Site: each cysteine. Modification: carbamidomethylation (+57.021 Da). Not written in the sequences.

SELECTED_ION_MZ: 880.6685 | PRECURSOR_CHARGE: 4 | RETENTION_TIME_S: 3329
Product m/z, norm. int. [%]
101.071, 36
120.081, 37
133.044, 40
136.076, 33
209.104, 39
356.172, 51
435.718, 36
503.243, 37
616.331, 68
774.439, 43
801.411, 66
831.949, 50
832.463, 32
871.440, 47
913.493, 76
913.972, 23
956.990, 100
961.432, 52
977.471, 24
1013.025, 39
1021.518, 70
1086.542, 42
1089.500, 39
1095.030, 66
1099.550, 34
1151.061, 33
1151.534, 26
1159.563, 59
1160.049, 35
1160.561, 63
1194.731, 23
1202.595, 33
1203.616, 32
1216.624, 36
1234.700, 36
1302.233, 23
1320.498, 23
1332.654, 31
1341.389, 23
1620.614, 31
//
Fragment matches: 1234.700: y11, 774.439: y14 2+, 831.949: y15 2+, 913.493: y16 2+, 956.990: y17 2+, 1021.518: y18 2+, 1095.030: y19 2+, 1159.563: y20 2+, 209.104: b2, 356.172: b3, 503.243: b4, 616.331: b5, 801.411: b7, 961.432: b8, 1089.500: b9, 1202.595: b10, 1013.025: y18-NH3 2+, 1086.542: y19-NH3 2+, 1151.061: y20-NH3 2+, 101.071: immonium Q, 120.081: immonium F, 133.044: immonium C(cam), 136.076: immonium Y
Proposed peptide: AHFFLGQCQLEM(+15.99)ESYDEAIANLQRAYSLAK
Est. probability: 0.99
Monoisotopic mass: 3518.6599 Da
Mass error: -4.3 ppm
Bond coverage: 15 of 29
Observed mass: 3518.645 Da

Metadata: The sample was sourced from Homo sapiens. Enzyme used for proteolysis: trypsin. Peptides were fragmented with HCD.